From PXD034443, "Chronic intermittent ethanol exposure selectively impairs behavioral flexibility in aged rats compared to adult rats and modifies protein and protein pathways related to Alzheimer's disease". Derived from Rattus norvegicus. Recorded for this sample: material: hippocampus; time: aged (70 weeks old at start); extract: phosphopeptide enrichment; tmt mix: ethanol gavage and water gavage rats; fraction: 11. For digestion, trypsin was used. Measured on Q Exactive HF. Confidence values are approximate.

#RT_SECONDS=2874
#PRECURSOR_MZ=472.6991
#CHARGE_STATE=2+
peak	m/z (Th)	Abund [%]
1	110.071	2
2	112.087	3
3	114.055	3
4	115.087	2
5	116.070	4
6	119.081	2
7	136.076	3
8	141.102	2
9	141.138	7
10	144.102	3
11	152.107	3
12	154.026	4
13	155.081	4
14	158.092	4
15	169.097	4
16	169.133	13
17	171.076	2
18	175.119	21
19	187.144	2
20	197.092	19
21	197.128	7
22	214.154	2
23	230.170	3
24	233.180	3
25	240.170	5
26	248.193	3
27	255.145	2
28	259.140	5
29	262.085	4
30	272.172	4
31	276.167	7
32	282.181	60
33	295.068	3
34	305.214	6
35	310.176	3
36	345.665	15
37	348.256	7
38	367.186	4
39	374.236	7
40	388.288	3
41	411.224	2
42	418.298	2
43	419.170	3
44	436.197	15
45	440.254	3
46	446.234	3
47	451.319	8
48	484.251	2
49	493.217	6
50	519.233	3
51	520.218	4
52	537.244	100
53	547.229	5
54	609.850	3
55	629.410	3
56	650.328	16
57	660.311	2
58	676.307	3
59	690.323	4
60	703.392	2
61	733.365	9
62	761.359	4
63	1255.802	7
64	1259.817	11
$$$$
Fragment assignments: 175.12 is y_1; 276.17 is y_2; 436.20 is y_3; 537.24 is y_4; 650.33 is y_5; 114.06 is b_1; 295.07 is b_2; 158.09 is y_1-17; 259.14 is y_2-17; 419.17 is y_3-17; 519.23 is y_4-18; 520.22 is y_4-17; 733.37 is y_6-98; 367.19 is y_6-98^2; 197.09 is b_2-98; 310.18 is b_3-98; 411.22 is b_4-98; 262.09 is internal-TC[Carbamidomethyl]; 112.09 is Imm-R-17
Assignment: [Acetyl]-AT[Phospho]ITC[Carbamidomethyl]TR
Confidence in the match: 99%
Molecular formula: C34H62N11O16PS | Calculated mass: 943.3834 Da | Precursor error: +0.2 ppm | Bonds covered: 6 of 6 | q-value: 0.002 | Protein's organism: Rattus norvegicus | Stretches of unproven order: none